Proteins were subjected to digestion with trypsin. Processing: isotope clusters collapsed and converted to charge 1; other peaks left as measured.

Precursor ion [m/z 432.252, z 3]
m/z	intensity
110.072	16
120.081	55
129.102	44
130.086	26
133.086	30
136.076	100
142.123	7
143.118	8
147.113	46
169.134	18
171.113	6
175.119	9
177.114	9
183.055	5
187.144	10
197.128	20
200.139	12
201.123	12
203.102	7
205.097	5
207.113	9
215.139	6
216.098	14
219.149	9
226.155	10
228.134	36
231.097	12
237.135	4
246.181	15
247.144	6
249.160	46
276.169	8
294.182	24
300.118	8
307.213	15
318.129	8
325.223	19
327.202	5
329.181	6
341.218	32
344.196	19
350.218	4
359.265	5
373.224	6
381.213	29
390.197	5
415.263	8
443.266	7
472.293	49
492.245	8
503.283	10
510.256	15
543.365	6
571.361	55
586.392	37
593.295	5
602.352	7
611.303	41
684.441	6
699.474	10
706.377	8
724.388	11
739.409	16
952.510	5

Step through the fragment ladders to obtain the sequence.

In neutral form, the 3+ precursor at m/z 432.252 has a mass of 1293.734 Da.

y ladder (C-terminus first), start = water + proton (19.018):
y1 147.113: +128.095 = K
y2 294.182: +147.069 = F
y3 381.213: +87.031 = S
y4 510.256: +129.043 = E
y5 611.303: +101.047 = T
y6 724.388: +113.085 = L/I
MH+ exceeds the last y ion by 570.35, corresponding to a gap (residues unknown)

b ladder from the N-terminus, baseline proton = 1.007:
b2 226.155: +225.148 = a gap that fits K + P (order open)
b3 325.223: +99.068 = V
b4 472.293: +147.070 = F
b5 571.361: +99.068 = V
b6 684.441: +113.080 = L/I

That gives <225.148>VFVLTESFK; these steps do not settle the rest. Each L may be isoleucine.

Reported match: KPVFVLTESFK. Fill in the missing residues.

KP accounts for the 225.148 gap (calc. 225.148).
Whole peptide: calculated 1293.733 Da, measured 1293.734.

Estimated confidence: confident
Fragment assignments: 120.081 F immonium, 571.361 b5, 472.293 b4, 147.113 y1, 129.102 y1-H2O, 611.303 y5, 228.134 b4-NH3++, 381.213 y3, 130.086 y1-NH3, 294.182 y2, 197.128 int PV, 325.223 b3, 344.196 int PVF, 169.134 int PV-CO, 510.256 y4, 307.213 b3-H2O, 231.097 int TE, 724.388 y6, 226.155 b2, 187.144 int LT-CO, 219.149 int VF-CO, 492.245 y4-H2O, 318.129 int TES, 706.377 y6-H2O, 276.169 y2-H2O, 300.118 int TES-H2O, 203.102 int TE-CO, 443.266 int PVFV, 684.441 b6, 215.139 int LT, 247.144 int VF, 543.365 a5, 952.510 y8-H2O, 593.295 y5-H2O